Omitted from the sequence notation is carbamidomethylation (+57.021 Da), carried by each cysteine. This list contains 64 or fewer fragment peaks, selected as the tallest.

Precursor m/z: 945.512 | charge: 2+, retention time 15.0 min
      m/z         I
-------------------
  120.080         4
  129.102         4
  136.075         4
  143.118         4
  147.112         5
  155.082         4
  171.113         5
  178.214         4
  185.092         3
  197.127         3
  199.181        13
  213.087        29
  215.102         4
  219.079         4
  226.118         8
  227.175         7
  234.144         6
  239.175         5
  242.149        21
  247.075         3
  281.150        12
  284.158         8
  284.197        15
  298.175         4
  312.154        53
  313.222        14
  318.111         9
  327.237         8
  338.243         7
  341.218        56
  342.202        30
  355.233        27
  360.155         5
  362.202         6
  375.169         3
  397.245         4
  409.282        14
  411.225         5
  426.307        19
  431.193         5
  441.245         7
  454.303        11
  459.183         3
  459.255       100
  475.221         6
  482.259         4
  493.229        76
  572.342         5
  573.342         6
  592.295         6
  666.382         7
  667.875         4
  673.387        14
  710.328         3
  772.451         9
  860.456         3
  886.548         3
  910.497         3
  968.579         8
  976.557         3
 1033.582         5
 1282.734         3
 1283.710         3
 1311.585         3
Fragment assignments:
ion	m/z
y5	459.255
b3	342.202
y7	673.387
a2	199.181
y8	772.451
int. DMA	318.111
int. PGA	226.118
y10-CH4SO	968.579
y5-H2O	441.245
b2	227.175
y2	234.144
y4	362.202
y6	572.342
y1	147.112
int. LDMA	431.193
int. LDM	360.155
y1-H2O	129.102
int. NIM(+15.99)	375.169
y13-CH4SO	1282.734
Candidates:
1. ILDMASNIM(+15.99)IVTLPGASK: 0.80
2. ILDM(+15.99)ASNIMIVTLPGASK: 0.15

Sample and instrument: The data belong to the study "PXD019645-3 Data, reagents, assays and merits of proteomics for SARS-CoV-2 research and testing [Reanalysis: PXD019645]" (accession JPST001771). Protein digestion was performed with trypsin. Data acquired on Orbitrap Fusion Lumos.